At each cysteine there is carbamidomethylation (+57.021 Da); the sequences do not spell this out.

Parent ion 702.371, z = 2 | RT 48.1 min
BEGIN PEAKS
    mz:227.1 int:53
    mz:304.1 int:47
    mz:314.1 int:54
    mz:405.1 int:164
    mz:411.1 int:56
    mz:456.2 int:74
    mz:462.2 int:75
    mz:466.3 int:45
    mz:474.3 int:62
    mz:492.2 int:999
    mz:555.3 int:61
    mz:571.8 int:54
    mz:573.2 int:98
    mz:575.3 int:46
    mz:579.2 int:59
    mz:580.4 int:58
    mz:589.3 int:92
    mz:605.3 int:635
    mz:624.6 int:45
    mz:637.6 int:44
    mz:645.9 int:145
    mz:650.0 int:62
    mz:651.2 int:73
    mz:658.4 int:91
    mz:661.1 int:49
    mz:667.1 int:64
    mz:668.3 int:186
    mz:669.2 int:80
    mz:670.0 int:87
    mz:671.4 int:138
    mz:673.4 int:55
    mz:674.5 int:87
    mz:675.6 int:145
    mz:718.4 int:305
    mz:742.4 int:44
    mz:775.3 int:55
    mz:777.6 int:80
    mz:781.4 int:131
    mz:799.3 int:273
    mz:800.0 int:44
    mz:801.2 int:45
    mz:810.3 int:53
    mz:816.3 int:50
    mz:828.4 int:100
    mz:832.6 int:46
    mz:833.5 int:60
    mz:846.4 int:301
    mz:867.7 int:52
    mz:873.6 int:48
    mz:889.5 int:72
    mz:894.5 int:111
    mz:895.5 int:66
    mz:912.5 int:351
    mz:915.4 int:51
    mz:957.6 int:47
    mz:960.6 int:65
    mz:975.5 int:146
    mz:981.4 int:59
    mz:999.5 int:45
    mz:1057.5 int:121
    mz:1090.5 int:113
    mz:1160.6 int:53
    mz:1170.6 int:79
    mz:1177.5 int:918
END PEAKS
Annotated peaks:
mz,ion
304.1,y2 +ER
405.1,y3 +T
492.2,y4 +S
605.3,y5 +L
718.4,y6 +L
846.4,y7 +Q
975.5,y8 +E
1090.5,y9 +D
1177.5,y10 +S
589.3,y10^2
645.9,y11^2 +L
227.1,b2 +IL
314.1,b3 +S
799.3,b7
912.5,b8 +L
999.5,b9 +S
474.3,y4-H2O
828.4,y7-H2O
411.1,b4-H2O
668.3,b6-H2O
781.4,b7-H2O
894.5,b8-H2O
981.4,b9-H2O
658.4,a6
Peptide: ILSDEQLLSTER
Reliability: very high
Modified residues: none | Calculated mass: 1402.7304 Da | Matched intensity: 67% | Observed mass: 1402.727 Da | Order not shown by the fragments: E11-R12

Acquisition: Organisms in this study: Mus musculus and Rattus norvegicus. Sample conditions: method: Orbitrap Elite, nanoLC-MS/MS, CID top-10, positive; genotype: Noelin-1/2/3 triple knockout; treatment: affinity purification with anti-GluA1-4 antibody mix. The digest was prepared with trypsin. Fragmentation by CID. Fragment masses are of low resolution, good to about 0.5 m/z.